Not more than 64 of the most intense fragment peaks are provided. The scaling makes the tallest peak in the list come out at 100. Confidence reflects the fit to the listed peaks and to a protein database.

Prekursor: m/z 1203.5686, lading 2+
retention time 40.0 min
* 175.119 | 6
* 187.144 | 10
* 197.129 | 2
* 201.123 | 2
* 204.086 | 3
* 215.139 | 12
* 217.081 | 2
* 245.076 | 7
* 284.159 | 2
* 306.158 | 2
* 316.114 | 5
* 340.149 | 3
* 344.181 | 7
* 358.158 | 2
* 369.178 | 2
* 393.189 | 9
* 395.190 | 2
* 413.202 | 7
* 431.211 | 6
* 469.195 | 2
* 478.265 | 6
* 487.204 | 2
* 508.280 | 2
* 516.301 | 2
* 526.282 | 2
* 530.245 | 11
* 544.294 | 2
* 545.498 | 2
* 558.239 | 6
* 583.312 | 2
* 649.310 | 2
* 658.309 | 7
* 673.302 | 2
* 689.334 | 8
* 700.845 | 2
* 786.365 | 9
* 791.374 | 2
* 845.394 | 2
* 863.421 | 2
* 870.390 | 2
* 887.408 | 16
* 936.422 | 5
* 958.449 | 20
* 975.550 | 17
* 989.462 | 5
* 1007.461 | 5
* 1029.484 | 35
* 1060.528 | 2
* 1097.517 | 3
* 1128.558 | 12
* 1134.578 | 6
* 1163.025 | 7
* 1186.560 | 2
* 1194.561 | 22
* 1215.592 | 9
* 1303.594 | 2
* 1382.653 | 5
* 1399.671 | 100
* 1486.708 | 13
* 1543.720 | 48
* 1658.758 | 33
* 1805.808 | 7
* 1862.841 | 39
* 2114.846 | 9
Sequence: TLESLGFDGSPSSVAATQQHSMR
Assignment confidence: confident, 99%
Mods: none
Formula: C100H160N30O37S
Monoisotopic mass: 2405.1281 Da
Precursor error: -2.3 ppm
Intensity explained: 81%
Backbone bonds with an ion: 20 of 22
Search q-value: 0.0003
Observed mass: 2405.123 Da
Residues the ladder does not order: T1-L2, P11-S12
Peaks accounted for:
175.119 → y1 +R
306.158 → y2 +M
393.189 → y3 +S
530.245 → y4 +H
658.309 → y5 +Q
786.365 → y6 +Q
887.408 → y7 +T
958.449 → y8 +A
1029.484 → y9 +A
1128.558 → y10 +V
1215.592 → y11 +S
1399.671 → y13 +PS
1486.708 → y14 +S
1543.720 → y15 +G
1658.758 → y16 +D
1805.808 → y17 +F
1862.841 → y18 +G
215.139 → b2 +TL
344.181 → b3 +E
431.211 → b4 +S
544.294 → b5 +L
863.421 → b8 +GFD
1007.461 → b10 +GS
870.390 → y7-NH3
1382.653 → y13-NH3
197.129 → b2-H2O
413.202 → b4-H2O
526.282 → b5-H2O
583.312 → b6-H2O
845.394 → b8-H2O
989.462 → b10-H2O
187.144 → a2
516.301 → a5
1194.561 → parent-H2O²⁺
201.123 → internal SL
217.081 → internal ES

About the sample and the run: Organism(s): Arabidopsis thaliana. Peptides were generated by digestion with trypsin.